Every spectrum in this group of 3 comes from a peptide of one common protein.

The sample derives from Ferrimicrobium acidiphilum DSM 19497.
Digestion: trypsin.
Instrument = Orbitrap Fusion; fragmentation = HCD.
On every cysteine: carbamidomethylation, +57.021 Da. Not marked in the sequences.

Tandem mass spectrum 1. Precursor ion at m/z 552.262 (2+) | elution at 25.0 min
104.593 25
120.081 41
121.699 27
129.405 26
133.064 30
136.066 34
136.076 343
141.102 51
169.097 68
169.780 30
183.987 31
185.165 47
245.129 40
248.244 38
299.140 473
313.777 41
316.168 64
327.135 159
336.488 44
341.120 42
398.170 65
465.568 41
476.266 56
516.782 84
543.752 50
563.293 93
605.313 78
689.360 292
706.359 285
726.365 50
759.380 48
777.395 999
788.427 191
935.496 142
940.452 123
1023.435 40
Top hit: YYATEMAVR
Reliability: very high, 99%
Peak annotations: 136.076 = Y immonium, 299.140 = a2, 327.135 = b2, 398.170 = b3, 476.266 = y4, 543.752 = prec-NH3^2, 605.313 = y5, 706.359 = y6, 759.380 = y7-H2O, 777.395 = y7, 940.452 = y8

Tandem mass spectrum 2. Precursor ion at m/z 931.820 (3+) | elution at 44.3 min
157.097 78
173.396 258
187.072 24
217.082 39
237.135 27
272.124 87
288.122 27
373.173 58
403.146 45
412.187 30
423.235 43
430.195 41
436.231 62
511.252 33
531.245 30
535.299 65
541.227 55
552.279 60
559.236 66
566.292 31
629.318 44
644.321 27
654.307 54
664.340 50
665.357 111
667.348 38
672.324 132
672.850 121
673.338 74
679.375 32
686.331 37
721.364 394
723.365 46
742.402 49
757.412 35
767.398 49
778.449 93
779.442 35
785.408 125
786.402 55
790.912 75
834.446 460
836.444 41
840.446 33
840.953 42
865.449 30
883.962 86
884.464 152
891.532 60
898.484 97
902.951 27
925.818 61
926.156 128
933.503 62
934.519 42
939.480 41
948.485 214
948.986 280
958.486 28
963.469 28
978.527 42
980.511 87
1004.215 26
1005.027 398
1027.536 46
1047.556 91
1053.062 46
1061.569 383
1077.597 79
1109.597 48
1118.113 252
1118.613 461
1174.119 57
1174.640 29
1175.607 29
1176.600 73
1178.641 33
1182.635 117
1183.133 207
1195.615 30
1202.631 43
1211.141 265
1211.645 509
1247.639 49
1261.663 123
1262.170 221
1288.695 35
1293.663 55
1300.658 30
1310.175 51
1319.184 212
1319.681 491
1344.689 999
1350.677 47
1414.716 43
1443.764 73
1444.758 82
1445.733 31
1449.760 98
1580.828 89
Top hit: GVDTGELLLESVHVPAENVIGEVGGFR
Reliability: very high, 99%
Peak annotations: 157.097 = b2, 187.072 = GE internal, 217.082 = DT internal, 237.135 = VH internal, 272.124 = b3, 288.122 = TGE internal, 373.173 = b4, 403.146 = DTGE internal, 412.187 = b5-H2O, 423.235 = SVHV internal, 430.195 = b5, 436.231 = y4, 511.252 = PAENV internal, 531.245 = a6, 535.299 = y5, 541.227 = b6-H2O, 559.236 = b6, 644.321 = a7, 654.307 = b7-H2O, 664.340 = y6, 672.324 = b7, 672.850 = y13^2, 721.364 = y7, 757.412 = a8, 767.398 = b8-H2O, 785.408 = b8, 790.912 = y15^2, 834.446 = y8, 840.446 = y16^2, 840.953 = y16^2 M+1, 883.962 = y17^2, 884.464 = y17^2 M+1, 898.484 = b9, 925.818 = prec-H2O^3, 926.156 = prec-NH3^3, 933.503 = y9, 939.480 = y18-H2O^2, 948.485 = y18^2, 948.986 = y18^2 M+1, 980.511 = b19^2, 1005.027 = y19^2, 1027.536 = b10, 1047.556 = y10, 1053.062 = y20-NH3^2, 1061.569 = y20^2, 1109.597 = y21-NH3^2, 1118.113 = y21^2, 1118.613 = y21^2 M+1, 1174.119 = y22-NH3^2, 1176.600 = y11, 1182.635 = y22^2, 1183.133 = y22^2 M+1, 1195.615 = b12-H2O, 1202.631 = y23-NH3^2, 1211.141 = y23^2, 1211.645 = y23^2 M+1, 1247.639 = y12, 1261.663 = y24^2, 1262.170 = y24^2 M+1, 1310.175 = b26^2, 1319.184 = y25^2, 1319.681 = y25^2 M+1, 1344.689 = y13, 1350.677 = b13, 1443.764 = y14, 1444.758 = y14 M+1, 1449.760 = b14, 1580.828 = y15

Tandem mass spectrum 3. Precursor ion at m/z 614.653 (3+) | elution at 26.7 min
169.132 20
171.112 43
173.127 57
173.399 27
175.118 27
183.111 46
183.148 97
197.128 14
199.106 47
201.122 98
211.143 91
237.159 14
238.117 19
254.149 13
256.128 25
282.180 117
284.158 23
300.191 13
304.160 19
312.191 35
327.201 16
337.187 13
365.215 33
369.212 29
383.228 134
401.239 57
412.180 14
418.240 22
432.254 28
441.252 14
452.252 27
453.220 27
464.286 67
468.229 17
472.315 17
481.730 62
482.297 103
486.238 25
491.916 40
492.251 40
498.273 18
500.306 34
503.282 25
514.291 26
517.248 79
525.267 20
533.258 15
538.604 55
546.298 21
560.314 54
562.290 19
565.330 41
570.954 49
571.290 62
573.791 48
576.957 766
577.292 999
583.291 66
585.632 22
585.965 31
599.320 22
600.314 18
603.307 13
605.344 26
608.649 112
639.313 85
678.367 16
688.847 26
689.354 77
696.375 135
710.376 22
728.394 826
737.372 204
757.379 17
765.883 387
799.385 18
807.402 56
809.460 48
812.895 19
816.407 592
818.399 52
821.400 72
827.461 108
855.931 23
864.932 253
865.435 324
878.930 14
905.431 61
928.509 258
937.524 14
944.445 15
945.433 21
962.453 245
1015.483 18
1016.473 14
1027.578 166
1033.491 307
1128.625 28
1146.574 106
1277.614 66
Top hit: LPTGPVMIAGSEEQKER
Reliability: very high, 99%
Peak annotations: 169.132 = PV-CO internal, 171.112 = PT-CO internal, 175.118 = y1, 183.148 = a2, 197.128 = PV internal, 199.106 = PT internal, 211.143 = b2, 238.117 = PTG-H2O internal, 254.149 = GPV internal, 256.128 = PTG internal, 304.160 = y2, 312.191 = b3, 369.212 = b4, 432.254 = y3, 441.252 = PVMI internal, 452.252 = PTGPV internal, 453.220 = y7^2, 481.730 = y8^2, 517.248 = y9^2, 560.314 = y4, 565.330 = b6, 573.791 = y10^2, 576.957 = y16^3, 577.292 = y16^3 M+1, 583.291 = PTGPVM internal, 608.649 = prec-H2O^3, 639.313 = y11^2, 678.367 = b7-H2O, 688.847 = y12^2, 689.354 = y5, 696.375 = b7, 737.372 = y13^2, 765.883 = y14^2, 807.402 = y15-H2O^2, 809.460 = b8, 816.407 = y15^2, 818.399 = y6, 855.931 = y16-H2O^2, 864.932 = y16^2, 865.435 = y16^2 M+1, 905.431 = y7, 937.524 = b10, 944.445 = y8-H2O, 945.433 = y8-NH3, 962.453 = y8, 1015.483 = y9-H2O, 1016.473 = y9-NH3, 1033.491 = y9, 1146.574 = y10, 1277.614 = y11
Likely also present: VTVTVPQGELGK (2+, m/z 614.35): 201.122 = b2, 300.191 = b3, 401.239 = b4, 500.306 = b5, 503.282 = y5, 728.394 = y7, 827.461 = y8, 928.509 = y9, 1027.578 = y10, 1128.625 = y11

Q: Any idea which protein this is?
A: Acyl-CoA dehydrogenase (mmgC3, A0A0D8FUZ2).

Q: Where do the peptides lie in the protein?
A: LPTGPVMIAGSEEQKER (92-108), GVDTGELLLESVHVPAENVIGEVGGFR (210-236), YYATEMAVR (327-335).

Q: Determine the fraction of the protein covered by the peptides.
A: Sequence coverage: 53/391 residues, 14%.